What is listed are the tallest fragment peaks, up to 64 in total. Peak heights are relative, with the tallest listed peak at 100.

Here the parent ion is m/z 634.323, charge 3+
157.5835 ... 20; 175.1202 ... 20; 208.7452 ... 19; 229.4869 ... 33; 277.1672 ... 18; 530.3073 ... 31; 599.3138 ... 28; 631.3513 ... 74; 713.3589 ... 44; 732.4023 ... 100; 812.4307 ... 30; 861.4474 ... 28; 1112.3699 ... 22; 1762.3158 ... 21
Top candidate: KLDNQNVNNETTQNIR
Certainty: confident, 99%
Molecular formula: C76H129N27O30
Theoretical neutral mass: 1899.9399 Da
Cleavages seen: 8 of 15
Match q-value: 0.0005
Measured neutral mass: 1899.947 Da
Labelled peaks: y6 (732.40), y5 (631.35), b6 (713.36), y4 (530.31), b7 (812.43), y7 (861.45), b5 (599.31), y1 (175.12)

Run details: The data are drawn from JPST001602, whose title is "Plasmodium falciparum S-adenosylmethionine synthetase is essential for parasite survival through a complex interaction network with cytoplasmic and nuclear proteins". Conditions of this sample: organism: Plasmodium falciparum; strain: NF54; extract: streptavidin pull-down of biotinylated proteins; method: nanoLC-MS/MS Orbitrap Exploris 480 DDA positive mode. Proteolysis: trypsin. Precursors were fragmented using HCD.